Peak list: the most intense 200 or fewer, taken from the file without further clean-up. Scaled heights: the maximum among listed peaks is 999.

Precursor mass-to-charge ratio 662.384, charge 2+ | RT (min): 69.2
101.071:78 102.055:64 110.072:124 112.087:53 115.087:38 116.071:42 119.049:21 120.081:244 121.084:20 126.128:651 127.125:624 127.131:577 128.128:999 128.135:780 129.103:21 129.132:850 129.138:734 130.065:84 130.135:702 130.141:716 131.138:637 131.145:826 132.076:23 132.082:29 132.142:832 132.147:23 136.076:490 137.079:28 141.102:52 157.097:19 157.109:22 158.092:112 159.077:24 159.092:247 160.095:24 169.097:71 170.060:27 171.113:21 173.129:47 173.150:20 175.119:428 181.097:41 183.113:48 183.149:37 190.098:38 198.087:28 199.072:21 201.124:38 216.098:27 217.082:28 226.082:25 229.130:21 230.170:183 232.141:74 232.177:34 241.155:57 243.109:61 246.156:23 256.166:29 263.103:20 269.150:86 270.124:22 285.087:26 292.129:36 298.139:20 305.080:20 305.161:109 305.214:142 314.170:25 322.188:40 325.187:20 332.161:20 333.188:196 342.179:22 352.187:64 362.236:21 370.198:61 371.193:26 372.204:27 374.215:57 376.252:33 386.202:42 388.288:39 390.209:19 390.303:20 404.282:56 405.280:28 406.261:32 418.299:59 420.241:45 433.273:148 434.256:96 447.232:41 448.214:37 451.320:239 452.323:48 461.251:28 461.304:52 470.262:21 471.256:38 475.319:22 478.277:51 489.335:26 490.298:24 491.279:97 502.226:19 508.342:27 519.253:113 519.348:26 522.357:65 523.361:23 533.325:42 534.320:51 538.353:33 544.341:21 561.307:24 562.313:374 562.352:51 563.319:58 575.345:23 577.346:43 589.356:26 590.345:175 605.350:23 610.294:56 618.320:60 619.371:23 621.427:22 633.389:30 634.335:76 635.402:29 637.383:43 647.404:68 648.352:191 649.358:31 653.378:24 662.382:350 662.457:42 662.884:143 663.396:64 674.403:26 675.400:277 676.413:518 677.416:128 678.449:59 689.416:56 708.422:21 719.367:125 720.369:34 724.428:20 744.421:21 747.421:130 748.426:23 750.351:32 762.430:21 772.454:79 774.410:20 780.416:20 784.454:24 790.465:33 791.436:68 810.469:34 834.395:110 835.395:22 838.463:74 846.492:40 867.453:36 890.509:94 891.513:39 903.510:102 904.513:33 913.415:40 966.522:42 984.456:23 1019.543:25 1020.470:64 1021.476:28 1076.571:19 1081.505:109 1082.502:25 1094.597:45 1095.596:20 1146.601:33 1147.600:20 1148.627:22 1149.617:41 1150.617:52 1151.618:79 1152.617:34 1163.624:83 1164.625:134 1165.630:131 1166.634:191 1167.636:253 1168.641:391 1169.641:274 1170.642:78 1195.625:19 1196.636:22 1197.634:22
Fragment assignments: {"175.119": "y1 +R", "322.188": "y2 +F", "478.277": "y4 +GV", "577.346": "y5 +V", "676.413": "y6 +V", "791.436": "y7 +D", "890.509": "y8 +V", "434.256": "b1 +(+304.21)-E", "533.325": "b2 +V", "648.352": "b3 +D", "747.421": "b4 +V", "846.492": "b5 +V", "903.510": "b6 +G", "157.109": "y1-18", "158.092": "y1-17", "305.161": "y2-17", "461.251": "y4-17", "774.410": "y7-17", "406.261": "a1", "653.378": "precursor-18^2+", "662.382": "precursor^2+", "256.166": "int(VVG)", "314.170": "int(VDV)", "371.193": "int(DVVG)", "102.055": "E immonium", "112.087": "R-17 immonium", "120.081": "F immonium", "305.214": "cleaved tag", "126.128": "reporter ion", "127.125": "reporter ion", "127.131": "reporter ion", "128.128": "reporter ion", "128.135": "reporter ion", "129.132": "reporter ion", "129.138": "reporter ion", "130.135": "reporter ion", "130.141": "reporter ion", "131.138": "reporter ion", "131.145": "reporter ion", "132.142": "reporter ion", "132.147": "reporter ion", "121.084": "F immonium iso1", "649.358": "b3 iso1", "662.884": "precursor^2+ iso1", "677.416": "y6 iso1", "748.426": "b4 iso1", "891.513": "y8 iso1", "904.513": "b6 iso1"}
Rank 1: (+304.21)-EVDVVGVFR (0.99)
PTMs: a TMTpro tag on the N-terminus; Backbone bonds with an ion: 8 of 8; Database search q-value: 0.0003; Protein match: Sorbitol dehydrogenase (SDH, Q9FJ95); Residues: 302-310; Neutral mass: 1322.753 Da; Residues the ladder does not order: none
Likely interfering peptide: (+304.21)-QELYQWDTVADSAR (3+), giving y2 246.156, y3 333.188, y4 448.214, y5 519.253, b2 562.313, y6 618.320, b3 675.400, y7 719.367, y8 834.395, b4 838.463, b5 966.522, y9 1020.470

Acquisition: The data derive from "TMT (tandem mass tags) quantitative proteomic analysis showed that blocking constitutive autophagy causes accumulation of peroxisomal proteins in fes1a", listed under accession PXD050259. The sample comes from Arabidopsis thaliana. Sample details: material: seedlings; medium: MS solid medium. Proteolysis: trypsin. The peptide ions were fragmented by HCD; the mass spectrometer was Q Exactive HF.